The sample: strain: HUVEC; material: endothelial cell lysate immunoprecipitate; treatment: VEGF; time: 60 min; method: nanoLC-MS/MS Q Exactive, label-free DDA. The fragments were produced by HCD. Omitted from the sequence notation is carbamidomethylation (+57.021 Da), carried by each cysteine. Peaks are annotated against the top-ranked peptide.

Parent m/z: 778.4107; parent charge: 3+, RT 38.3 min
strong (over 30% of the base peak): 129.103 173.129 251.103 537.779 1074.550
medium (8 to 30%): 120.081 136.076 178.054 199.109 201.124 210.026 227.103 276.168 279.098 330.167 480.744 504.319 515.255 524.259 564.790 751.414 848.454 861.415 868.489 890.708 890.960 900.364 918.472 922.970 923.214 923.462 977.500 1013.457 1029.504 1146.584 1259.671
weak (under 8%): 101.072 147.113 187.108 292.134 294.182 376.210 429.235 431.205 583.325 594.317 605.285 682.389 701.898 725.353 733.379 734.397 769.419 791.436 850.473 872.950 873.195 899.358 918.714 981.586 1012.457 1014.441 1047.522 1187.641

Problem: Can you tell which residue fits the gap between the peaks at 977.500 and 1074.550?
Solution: The difference is 97.050, which corresponds to proline (P), residue mass 97.053.

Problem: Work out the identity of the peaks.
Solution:
101.072 imm Q
120.081 imm F
129.103 y1-H2O
136.076 imm Y
147.113 y1
187.108 internal VS
199.109 internal TP
227.103 internal PE
251.103 a2
279.098 b2
294.182 y2
431.205 b7++
480.744 b8++
504.319 y4
515.255 b9-H2O++
524.259 b9++
537.779 y10++
564.790 b10-H2O++
583.325 internal PKQTQ
594.317 y11++
682.389 internal PKQTQV
791.436 y7
848.454 y8
861.415 b7
977.500 y9
1029.504 b9-H2O
1047.522 b9
1074.550 y10
1146.584 b10
1187.641 y11
1259.671 b11

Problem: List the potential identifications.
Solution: DYPKQTQVSVLPEGGETPLFK [high]

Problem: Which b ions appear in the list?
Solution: b2, b7, b8, b9, b10 and b11.